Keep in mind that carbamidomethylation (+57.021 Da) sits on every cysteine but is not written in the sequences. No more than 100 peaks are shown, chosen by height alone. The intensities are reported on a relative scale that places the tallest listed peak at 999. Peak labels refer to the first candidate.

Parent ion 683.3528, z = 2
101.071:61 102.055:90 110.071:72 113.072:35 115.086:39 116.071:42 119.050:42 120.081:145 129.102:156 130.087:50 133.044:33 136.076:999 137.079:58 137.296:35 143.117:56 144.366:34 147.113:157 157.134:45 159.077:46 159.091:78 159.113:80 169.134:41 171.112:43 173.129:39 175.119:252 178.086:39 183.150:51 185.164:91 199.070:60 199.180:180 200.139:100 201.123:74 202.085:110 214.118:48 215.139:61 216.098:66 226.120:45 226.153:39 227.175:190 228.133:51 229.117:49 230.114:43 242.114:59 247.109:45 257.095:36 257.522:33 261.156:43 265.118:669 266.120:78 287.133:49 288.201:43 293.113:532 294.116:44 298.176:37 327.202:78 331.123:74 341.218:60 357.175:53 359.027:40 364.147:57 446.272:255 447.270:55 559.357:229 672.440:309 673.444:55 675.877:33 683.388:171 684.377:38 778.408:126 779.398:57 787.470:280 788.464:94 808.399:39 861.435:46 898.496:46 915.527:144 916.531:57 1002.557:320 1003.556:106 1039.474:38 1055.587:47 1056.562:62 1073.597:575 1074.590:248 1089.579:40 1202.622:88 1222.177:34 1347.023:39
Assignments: y1 +R = 175.119; y2 +L = 288.201; y4 +GT = 446.272; y5 +L = 559.357; y6 +L = 672.440; y7 +D = 787.470; y8 +Q = 915.527; y9 +S = 1002.557; y10 +A = 1073.597; b2 +YE = 293.113; b3 +A = 364.147; y8-NH3 = 898.496; y10-H2O = 1055.587; y10-NH3 = 1056.562; a2 = 265.118; internal-LG-CO = 143.117; internal-AS = 159.077; internal-LG = 171.112; internal-LL-CO = 199.180; internal-DL-CO = 201.123; internal-TL = 215.139; internal-SQ = 216.098; internal-LL = 227.175; internal-DL = 229.117; internal-ASQ = 287.133; internal-SQD = 331.123; internal-QDL = 357.175; imm. Q = 101.071; imm. E = 102.055; imm. Y = 136.076; imm. Y isotope = 137.079; a2 isotope = 266.120; b2 isotope = 294.116; y6 isotope = 673.444; y8 isotope = 916.531; y9 isotope = 1003.556
Potential peptides:
1. YEASQDLLGTLR - 0.99
Chemical formula: C59H96N16O21 | Bond coverage: 9 of 11 | Observed mass: 1364.691 Da | Stretches of unproven order: Y1-E2, G9-T10

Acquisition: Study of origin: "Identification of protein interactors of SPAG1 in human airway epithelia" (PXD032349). Organism(s): Homo sapiens. Protein cleavage by trypsin. Instrument used: Q Exactive HF. Fragmentation used: HCD.